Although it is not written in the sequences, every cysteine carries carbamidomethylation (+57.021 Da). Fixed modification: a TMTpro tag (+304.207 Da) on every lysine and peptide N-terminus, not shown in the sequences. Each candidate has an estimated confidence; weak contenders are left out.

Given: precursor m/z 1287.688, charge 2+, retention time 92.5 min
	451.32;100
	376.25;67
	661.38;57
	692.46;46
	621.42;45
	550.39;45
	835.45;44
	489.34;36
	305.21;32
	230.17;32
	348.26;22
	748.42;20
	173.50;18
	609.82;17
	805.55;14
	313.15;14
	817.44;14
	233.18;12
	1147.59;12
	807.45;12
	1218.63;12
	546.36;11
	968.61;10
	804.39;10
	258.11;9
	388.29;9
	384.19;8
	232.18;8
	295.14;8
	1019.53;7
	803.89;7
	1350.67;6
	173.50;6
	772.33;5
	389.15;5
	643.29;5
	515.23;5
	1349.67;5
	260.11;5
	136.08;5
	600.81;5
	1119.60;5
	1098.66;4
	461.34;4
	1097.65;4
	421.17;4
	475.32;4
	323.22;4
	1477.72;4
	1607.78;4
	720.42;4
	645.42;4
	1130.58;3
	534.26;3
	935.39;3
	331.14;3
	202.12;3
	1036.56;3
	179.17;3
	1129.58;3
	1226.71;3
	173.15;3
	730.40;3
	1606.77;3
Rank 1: ALGDSSPSQAMQEYIAAVK 0.99
Share of listed intensity explained: 82% | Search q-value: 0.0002 | Source protein: Acyl-CoA-binding domain-containing protein 6 (Acbd6, Q5RJK8) | Location: 101-119
Fragment annotation: 451.32 -> y1; 550.39 -> y2; 621.42 -> y3; 692.46 -> y4; 805.55 -> y5; 968.61 -> y6; 1097.65 -> y7; 376.25 -> b1; 489.34 -> b2; 546.36 -> b3; 661.38 -> b4; 748.42 -> b5; 835.45 -> b6; 1019.53 -> b8; 1147.59 -> b9; 1218.63 -> b10; 1349.67 -> b11; 1477.72 -> b12; 1606.77 -> b13; 730.40 -> b5-18; 817.44 -> b6-18; 1129.58 -> b9-18; 348.26 -> a1; 461.34 -> a2; 720.42 -> a5; 807.45 -> a6; 1119.60 -> a9; 258.11 -> int. QE; 260.11 -> int. MQ; 295.14 -> int. PSQ-18; 313.15 -> int. PSQ; 331.14 -> int. QAM; 384.19 -> int. PSQA; 389.15 -> int. MQE; 421.17 -> int. QEY; 515.23 -> int. PSQAM; 534.26 -> int. QEYI; 643.29 -> int. PSQAMQ; 136.08 -> imm. Y; 305.21 -> cleaved tag; 1098.66 -> y7+i; 1130.58 -> b9-18+i; 1350.67 -> b11+i; 1607.78 -> b13+i

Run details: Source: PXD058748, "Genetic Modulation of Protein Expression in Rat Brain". The sample was prepared from Rattus norvegicus. Sample details: material: whole brain. Digestion was done with trypsin. Fragmentation by HCD; spectra measured on Orbitrap Fusion.